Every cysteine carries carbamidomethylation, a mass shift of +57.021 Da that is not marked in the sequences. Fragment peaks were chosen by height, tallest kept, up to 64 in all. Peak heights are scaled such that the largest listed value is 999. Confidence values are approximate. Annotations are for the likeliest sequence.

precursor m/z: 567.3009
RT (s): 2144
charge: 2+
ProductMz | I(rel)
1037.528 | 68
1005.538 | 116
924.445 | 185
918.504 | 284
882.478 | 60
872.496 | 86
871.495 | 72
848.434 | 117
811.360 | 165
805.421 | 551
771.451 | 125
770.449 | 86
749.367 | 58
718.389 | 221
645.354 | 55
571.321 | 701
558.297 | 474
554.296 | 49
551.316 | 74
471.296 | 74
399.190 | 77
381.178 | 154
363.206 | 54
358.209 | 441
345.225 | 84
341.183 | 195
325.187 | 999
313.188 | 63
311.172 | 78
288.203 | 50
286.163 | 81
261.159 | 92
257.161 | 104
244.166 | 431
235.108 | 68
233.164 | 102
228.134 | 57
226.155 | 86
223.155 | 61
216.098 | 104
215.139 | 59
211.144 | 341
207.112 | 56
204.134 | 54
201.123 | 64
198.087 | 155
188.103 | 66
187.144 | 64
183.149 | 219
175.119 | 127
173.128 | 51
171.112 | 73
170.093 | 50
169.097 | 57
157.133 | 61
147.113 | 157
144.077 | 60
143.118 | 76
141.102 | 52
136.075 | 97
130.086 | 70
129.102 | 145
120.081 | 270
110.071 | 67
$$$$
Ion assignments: 175.119 y1 +R, 288.203 y2 +L, 345.225 y3 +G, 571.321 y5 +PE, 286.163 y5(2+), 718.389 y6 +F, 805.421 y7 +S, 918.504 y8 +I, 1005.538 y9 +S, 216.098 b2 +QS, 554.296 y5-NH3, 198.087 b2-H2O, 311.172 b3-H2O, 399.190 b4-NH3, 188.103 a2, 558.297 p-H2O(2+), 120.081 imm. F
Leading candidate: QSISFPEGLR
Confidence: firm
Chemical formula: C50H80N14O16; Calculated mass: 1132.5877 Da; Precursor error: -0.4 ppm; Explained intensity: 37%; Species: Homo sapiens; Precursor neutral mass: 1132.587 Da

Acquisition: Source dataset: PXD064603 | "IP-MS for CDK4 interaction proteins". The material is from Homo sapiens. Recorded for this sample: strain: HEK-293T; material: cells; genotype: Flag empty vector; treatment: anti-Flag immunoprecipitation; time: 48 h after transfection; extract: Flag M2-agarose pull-down, SDS-PAGE. Proteolytic enzyme: trypsin. Instrument: Orbitrap Fusion Lumos, HCD.